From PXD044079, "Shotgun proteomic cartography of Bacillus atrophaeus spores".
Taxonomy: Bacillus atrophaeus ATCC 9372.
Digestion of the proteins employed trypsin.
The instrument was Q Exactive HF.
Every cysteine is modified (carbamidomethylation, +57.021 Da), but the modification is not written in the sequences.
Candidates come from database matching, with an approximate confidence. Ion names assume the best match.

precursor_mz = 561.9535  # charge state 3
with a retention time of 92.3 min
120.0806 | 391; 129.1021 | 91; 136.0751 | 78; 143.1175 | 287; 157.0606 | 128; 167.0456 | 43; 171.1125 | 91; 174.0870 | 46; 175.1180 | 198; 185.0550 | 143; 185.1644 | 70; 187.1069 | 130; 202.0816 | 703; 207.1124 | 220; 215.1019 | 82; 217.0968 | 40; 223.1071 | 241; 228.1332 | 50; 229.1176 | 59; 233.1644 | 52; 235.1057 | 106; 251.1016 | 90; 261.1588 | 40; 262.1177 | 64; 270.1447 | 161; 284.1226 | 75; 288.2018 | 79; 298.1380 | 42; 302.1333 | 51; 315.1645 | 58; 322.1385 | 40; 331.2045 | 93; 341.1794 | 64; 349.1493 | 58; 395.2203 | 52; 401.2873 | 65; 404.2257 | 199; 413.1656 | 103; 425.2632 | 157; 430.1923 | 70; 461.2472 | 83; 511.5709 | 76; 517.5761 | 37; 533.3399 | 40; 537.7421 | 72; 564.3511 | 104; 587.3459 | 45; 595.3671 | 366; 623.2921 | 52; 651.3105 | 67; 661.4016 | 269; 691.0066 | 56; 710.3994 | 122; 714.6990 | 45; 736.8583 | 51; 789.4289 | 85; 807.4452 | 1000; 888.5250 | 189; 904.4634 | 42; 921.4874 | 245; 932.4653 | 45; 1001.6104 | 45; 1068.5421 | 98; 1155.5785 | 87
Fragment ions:
m/z 175.1180: y1 +R
m/z 288.2018: y2 +I
m/z 425.2632: y3 +H
m/z 595.3671: y5 +GI
m/z 710.3994: y6 +D
m/z 807.4452: y7 +P
m/z 404.2257: y7++
m/z 921.4874: y8 +N
m/z 461.2472: y8++
m/z 1155.5785: y10 +SF
m/z 202.0816: b2 +SN
m/z 315.1645: b3 +L
m/z 430.1923: b4 +D
m/z 261.1588: y4-NH3++
m/z 789.4289: y7-H2O
m/z 395.2203: y7-H2O++
m/z 904.4634: y8-NH3
m/z 185.0550: b2-NH3
m/z 298.1380: b3-NH3
m/z 413.1656: b4-NH3
m/z 174.0870: a2
m/z 143.1175: int(GI-CO)
m/z 171.1125: int(GI)
m/z 187.1069: int(VS)
m/z 207.1124: int(SF-CO)
m/z 215.1019: int(DV)
m/z 217.0968: int(SF-H2O)
m/z 228.1332: int(NL)
m/z 229.1176: int(LD)
m/z 235.1057: int(SF)
m/z 262.1177: int(FN)
m/z 284.1226: int(DVS-H2O)
m/z 302.1333: int(DVS)
m/z 349.1493: int(SFN)
m/z 120.0806: imm. F
Rank 1: SNLDVSFNPDGIHIR - 99%
Molecular formula: C73H114N22O24
Calculated monoisotopic mass: 1682.8376 Da
Bond coverage: 11 of 14
Organism: Bacillus atrophaeus
Neutral mass: 1682.839 Da
Residues whose order the peaks leave open: S1-N2, S6-F7, G11-I12